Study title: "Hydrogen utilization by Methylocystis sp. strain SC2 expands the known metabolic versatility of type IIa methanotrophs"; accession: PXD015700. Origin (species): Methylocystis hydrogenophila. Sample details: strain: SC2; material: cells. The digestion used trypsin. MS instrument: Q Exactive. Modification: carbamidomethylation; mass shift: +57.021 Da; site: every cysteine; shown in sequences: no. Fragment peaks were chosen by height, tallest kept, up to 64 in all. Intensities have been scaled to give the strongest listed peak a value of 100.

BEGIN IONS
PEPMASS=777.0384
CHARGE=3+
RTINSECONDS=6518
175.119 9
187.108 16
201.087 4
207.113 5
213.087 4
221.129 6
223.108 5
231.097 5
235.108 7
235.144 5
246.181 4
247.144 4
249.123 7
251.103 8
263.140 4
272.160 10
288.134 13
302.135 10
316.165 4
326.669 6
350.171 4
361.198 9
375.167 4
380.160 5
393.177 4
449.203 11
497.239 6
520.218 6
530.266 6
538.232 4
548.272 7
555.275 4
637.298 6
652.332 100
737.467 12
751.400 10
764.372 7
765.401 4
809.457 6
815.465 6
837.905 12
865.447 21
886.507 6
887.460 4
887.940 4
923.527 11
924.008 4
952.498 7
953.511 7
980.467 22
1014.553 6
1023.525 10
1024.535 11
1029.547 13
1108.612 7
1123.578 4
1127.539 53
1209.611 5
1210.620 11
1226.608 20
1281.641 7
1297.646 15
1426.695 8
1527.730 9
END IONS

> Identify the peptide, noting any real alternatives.
#1 GTFSYVFTEAVFDNVPGHWR (confidence 0.99)

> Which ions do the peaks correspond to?
  175.12 y_1
  361.20 y_2
  555.28 y_4
  652.33 y_5
  326.67 y_5²⁺
  751.40 y_6
  865.45 y_7
  980.47 y_8
  1127.54 y_9
  1226.61 y_10
  1297.65 y_11
  1426.70 y_12
  1527.73 y_13
  764.37 y_13²⁺
  837.91 y_14²⁺
  393.18 b_4
  288.13 b_3-H2O
  375.17 b_4-H2O
  538.23 b_5-H2O
  637.30 b_6-H2O
  201.09 internal EA
  207.11 internal FS-CO
  213.09 internal TE-H2O
  221.13 internal TF-CO
  223.11 internal SY-CO
  231.10 internal TE
  235.11 internal FS
  235.14 internal YV-CO
  247.14 internal VF
  249.12 internal TF
  251.10 internal SY
  263.14 internal YV
  302.14 internal TEA
  350.17 internal SYV
  449.20 internal FTEA
  497.24 internal FSYV

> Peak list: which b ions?
b4.

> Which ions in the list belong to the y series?
y1, y2, y4, y5, y6, y7, y8, y9, y10, y11, y12, y13 and y14.

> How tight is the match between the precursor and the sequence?
Calculation gives m/z 777.0394, hence an error of -1.3 ppm.